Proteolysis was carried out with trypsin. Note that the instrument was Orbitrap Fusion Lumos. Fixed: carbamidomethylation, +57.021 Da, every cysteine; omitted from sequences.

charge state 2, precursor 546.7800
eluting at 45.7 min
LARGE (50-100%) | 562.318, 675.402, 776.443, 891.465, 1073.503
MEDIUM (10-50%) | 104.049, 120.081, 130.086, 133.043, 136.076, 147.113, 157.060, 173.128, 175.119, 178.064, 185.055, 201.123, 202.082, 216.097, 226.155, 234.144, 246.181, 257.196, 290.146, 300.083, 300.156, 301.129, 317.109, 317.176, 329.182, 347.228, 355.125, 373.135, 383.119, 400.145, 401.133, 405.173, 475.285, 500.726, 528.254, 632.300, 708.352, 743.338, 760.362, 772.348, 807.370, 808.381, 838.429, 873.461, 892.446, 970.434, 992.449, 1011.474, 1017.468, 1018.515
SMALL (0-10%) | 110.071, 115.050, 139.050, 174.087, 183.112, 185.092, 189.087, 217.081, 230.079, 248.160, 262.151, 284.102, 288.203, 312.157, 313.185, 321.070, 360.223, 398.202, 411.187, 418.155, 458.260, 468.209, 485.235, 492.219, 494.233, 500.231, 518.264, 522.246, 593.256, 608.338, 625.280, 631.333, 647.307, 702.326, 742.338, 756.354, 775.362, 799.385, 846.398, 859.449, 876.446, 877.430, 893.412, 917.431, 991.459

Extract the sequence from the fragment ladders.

Precursor m/z 546.7800, charge 2+, neutral mass 1091.545 Da.

Stepping through the y ions from the C-terminus, beginning from water plus a proton (19.018):
y1 147.113: +128.095 = K
y2 234.144: +87.031 = S
y3 347.228: +113.084 = L/I
y4 475.285: +128.057 = Q
y5 562.318: +87.033 = S
y6 675.402: +113.084 = L/I
y7 776.443: +101.041 = T
Subtract the last y ion from the whole peptide (MH+): 316.11 = a gap that this step does not resolve

The b series goes from the N-terminus, and its starting value is a proton (1.007):
b2 202.082: +201.075 = tentatively N + S, order unknown
b3 317.109: +115.027 = D
b4 418.155: +101.046 = T

Combined: (201.075 Da)DTLSQLSK. These steps give only the mass of each gap. I and L are not distinguished.

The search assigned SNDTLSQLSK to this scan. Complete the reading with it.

201.075: SN, 201.075 by calculation
The peptide's calculated mass is 1091.546 Da.

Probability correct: 99%
Fragment annotation:
130.086: y1-NH3
147.113: y1
174.087: a2
185.055: b2-NH3
202.082: b2
234.144: y2
300.083: b3-NH3
317.109: b3
329.182: int(LSQ)
347.228: y3
400.145: b4-H2O
401.133: b4-NH3
418.155: b4
458.260: y4-NH3
475.285: y4
562.318: y5
675.402: y6
776.443: y7
873.461: y8-H2O